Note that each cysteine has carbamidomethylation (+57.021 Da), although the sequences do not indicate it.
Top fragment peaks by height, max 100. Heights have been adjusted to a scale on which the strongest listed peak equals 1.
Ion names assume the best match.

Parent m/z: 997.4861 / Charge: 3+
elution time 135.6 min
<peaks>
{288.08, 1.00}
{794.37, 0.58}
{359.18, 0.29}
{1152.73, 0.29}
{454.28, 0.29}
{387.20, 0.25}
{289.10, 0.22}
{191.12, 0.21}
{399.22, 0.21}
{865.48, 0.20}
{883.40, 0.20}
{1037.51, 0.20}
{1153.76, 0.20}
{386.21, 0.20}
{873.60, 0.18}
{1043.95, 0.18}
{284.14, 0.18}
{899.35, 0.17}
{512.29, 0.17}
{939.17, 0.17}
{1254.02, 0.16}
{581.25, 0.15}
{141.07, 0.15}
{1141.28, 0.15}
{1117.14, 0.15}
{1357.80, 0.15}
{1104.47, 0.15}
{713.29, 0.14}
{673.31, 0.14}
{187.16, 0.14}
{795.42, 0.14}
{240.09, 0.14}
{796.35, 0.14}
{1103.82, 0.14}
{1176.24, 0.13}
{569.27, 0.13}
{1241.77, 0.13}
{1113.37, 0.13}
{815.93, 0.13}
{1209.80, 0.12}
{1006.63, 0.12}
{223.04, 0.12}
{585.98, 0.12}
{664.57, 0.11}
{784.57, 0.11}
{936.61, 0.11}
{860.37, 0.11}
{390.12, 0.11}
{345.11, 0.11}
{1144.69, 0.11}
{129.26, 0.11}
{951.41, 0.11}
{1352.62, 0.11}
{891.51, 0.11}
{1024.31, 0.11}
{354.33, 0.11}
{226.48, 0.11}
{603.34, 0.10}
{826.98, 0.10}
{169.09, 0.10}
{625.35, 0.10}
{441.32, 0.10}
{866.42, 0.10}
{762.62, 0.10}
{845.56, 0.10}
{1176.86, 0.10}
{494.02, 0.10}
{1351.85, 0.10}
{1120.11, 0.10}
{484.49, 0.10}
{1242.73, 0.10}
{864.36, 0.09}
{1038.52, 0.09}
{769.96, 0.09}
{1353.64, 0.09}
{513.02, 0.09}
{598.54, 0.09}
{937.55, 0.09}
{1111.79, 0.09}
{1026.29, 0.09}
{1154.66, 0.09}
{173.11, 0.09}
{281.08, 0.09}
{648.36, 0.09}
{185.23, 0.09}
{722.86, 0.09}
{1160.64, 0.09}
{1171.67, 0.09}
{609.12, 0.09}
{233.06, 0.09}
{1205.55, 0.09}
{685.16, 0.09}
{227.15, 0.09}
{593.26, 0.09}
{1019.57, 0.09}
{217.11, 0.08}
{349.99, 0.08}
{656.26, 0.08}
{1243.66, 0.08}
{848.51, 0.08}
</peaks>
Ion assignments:
454.28 y4
569.27 y5 +D
794.37 y7 +PQ
865.48 y8 +A
936.61 y9 +A
1037.51 y10 +T
1152.73 y11 +D
1352.62 y13 +SL
386.21 b3 +AFS[Phospho]
883.40 b8
288.08 b3-H3PO4
387.20 b4-H3PO4
191.12 a2
795.42 y7 isotope
866.42 y8 isotope
1038.52 y10 isotope
1153.76 y11 isotope
1353.64 y13 isotope
Proposed sequence: AFS[Phospho]VPADDLSGQVASLSLDTAAPQDHGLK, possible; or AFSVPADDLSGQVAS[Phospho]LSLDTAAPQDHGLK, unlikely; or AFSVPADDLS[Phospho]GQVASLSLDTAAPQDHGLK, unlikely
Positional isomers that this scan does not fully resolve.

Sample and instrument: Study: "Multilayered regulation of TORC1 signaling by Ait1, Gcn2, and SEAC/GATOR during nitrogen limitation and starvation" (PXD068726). The material is from Saccharomyces cerevisiae. The protease used was trypsin. MS/MS acquired on Orbitrap Fusion Lumos. Fragment masses are of low resolution, good to about 0.5 m/z.